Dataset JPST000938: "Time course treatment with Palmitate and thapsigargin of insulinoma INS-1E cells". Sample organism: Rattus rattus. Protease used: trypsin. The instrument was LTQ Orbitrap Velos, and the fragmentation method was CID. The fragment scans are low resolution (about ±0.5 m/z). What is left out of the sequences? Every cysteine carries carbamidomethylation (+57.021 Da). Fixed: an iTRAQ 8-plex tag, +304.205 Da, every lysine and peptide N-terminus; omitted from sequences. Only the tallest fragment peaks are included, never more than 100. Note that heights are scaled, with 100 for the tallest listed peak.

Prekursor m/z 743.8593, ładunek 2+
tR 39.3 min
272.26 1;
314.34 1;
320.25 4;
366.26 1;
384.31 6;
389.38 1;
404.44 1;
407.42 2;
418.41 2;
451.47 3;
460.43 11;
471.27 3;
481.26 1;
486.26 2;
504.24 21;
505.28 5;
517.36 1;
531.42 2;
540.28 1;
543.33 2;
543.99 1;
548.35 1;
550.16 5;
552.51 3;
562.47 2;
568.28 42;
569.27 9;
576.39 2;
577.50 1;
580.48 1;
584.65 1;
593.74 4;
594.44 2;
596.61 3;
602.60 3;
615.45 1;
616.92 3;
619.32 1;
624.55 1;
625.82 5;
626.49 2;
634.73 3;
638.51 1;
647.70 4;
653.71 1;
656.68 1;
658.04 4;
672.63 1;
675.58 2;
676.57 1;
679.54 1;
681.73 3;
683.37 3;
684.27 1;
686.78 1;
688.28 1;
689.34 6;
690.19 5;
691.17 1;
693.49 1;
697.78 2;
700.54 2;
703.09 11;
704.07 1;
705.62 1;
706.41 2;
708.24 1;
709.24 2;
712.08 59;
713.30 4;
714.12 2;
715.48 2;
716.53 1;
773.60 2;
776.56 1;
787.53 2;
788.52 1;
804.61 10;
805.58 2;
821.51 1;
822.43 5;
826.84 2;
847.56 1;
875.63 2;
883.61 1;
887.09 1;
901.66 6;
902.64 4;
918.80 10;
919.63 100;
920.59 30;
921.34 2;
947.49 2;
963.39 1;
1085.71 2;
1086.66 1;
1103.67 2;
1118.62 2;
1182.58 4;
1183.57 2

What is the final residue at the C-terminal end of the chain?
That is tryptophan (W).

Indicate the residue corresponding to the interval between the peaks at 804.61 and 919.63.
The observed gap, 115.02, agrees with the residue mass of aspartate (D), 115.03.

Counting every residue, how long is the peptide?
9 residues in total.

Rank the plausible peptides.
TRLEDPSM[Oxidation]W[Dioxidation]
Match probability: 0.90

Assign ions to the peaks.
384.31 (y2), 460.43 (b5^2), 471.27 (y3), 550.16 (y4-H2O), 568.28 (y4), 569.27 (y4+i), 647.70 (a3), 683.37 (y5), 684.27 (y5+i), 804.61 (b4), 805.58 (b4+i), 901.66 (b5-H2O), 919.63 (b5), 920.59 (b5+i), 1085.71 (b7-H2O)

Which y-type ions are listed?
y2, y3, y4 and y5.

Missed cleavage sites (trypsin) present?
The enzyme failed to cut after R2, giving a count of 1.

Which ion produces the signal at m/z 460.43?
The ion at m/z 460.43 is b5^2, corresponding to the first 5 residues (TRLED), charge 2+.

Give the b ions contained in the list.
b4 and b5.